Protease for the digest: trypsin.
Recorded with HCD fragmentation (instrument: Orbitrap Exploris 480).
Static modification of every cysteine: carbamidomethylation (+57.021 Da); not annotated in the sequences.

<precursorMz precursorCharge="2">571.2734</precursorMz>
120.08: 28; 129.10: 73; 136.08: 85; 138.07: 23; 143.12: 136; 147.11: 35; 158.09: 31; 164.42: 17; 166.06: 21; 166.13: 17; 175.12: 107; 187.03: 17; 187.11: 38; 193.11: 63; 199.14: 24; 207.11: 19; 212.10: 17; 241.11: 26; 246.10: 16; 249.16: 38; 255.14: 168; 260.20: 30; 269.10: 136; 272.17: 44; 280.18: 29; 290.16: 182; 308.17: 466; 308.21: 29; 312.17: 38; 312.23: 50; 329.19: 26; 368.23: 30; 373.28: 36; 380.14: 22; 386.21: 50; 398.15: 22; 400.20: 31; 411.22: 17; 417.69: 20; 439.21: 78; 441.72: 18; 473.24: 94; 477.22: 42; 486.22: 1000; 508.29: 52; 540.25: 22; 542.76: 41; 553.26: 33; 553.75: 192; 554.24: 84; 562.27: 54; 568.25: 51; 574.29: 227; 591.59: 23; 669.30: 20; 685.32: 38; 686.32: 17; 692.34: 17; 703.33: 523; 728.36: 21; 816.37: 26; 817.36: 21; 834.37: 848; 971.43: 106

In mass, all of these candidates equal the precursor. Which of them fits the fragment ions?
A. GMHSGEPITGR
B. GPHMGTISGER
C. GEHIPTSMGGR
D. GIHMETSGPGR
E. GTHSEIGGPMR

Final answer: D, GIHMETSGPGR. The b and y ions that match come to 3 for A, 2 for B, 2 for C, 15 for D and 2 for E.

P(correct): 98%
Fragment assignments: 143.12: a(2) | 158.09: y(1)-NH3 | 175.12: y(1) | 212.10: int(GPG) | 241.11: int(HM-CO) | 269.10: int(HM) | 280.18: a(3) | 290.16: b(3)-H2O | 308.17: b(3) | 312.17: y(3)-NH3 | 329.19: y(3) | 380.14: int(HME-H2O) | 386.21: y(4) | 398.15: int(HME) | 411.22: a(4) | 417.69: y(8)^2 | 439.21: b(4) | 473.24: y(5) | 477.22: y(9)-H2O^2 | 486.22: y(9)^2 | 542.76: y(10)^2 | 562.27: p-H2O^2 | 568.25: b(5) | 574.29: y(6) | 669.30: b(6) | 685.32: y(7)-H2O | 703.33: y(7) | 834.37: y(8) | 971.43: y(9)